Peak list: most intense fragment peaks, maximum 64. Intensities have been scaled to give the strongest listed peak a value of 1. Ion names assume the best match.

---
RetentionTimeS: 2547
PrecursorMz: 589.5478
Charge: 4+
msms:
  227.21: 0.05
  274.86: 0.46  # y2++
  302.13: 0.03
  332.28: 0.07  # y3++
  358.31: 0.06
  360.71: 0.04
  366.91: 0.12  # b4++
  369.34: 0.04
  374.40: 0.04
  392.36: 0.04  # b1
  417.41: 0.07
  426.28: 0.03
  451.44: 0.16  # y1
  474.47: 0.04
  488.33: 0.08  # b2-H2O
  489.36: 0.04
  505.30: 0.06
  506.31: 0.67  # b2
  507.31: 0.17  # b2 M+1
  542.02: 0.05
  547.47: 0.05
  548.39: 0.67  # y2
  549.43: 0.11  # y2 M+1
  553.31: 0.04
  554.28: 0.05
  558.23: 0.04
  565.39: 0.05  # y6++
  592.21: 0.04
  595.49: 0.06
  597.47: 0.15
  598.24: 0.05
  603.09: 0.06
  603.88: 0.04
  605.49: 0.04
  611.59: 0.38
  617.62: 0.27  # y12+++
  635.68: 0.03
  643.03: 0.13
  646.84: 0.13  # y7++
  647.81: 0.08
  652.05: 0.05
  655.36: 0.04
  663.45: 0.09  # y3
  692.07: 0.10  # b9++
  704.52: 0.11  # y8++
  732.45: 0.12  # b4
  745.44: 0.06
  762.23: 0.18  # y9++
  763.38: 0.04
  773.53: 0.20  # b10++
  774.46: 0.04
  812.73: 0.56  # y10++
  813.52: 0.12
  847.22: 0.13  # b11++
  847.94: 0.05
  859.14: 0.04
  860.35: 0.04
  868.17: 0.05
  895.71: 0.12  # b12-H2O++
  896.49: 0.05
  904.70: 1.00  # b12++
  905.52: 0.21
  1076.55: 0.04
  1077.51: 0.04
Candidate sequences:
1. (+304.21)-SNPETDDYRYFDPK(+304.21) (very high, 99%)
Modified residues: an iTRAQ 8-plex tag on the N-terminus and an iTRAQ 8-plex tag on K14
Molecular formula: C91[13C]14H155N25[15N]2O34
Theoretical neutral mass: 2354.1640 Da
Source protein: Sec1 family domain-containing protein 1 (Scfd1, Q62991)
Residues: 554-567
Measured neutral mass: 2354.162 Da

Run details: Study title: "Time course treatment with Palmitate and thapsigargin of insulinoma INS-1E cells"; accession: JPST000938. Organism of origin: Rattus rattus. The sample: material: INS-1E insulinoma cells; strain: INS-1E. The peptides come from proteins digested with trypsin. Spectra were recorded on LTQ Orbitrap Velos using CID fragmentation. Fragments were measured at unit resolution, so match them within 0.5 m/z.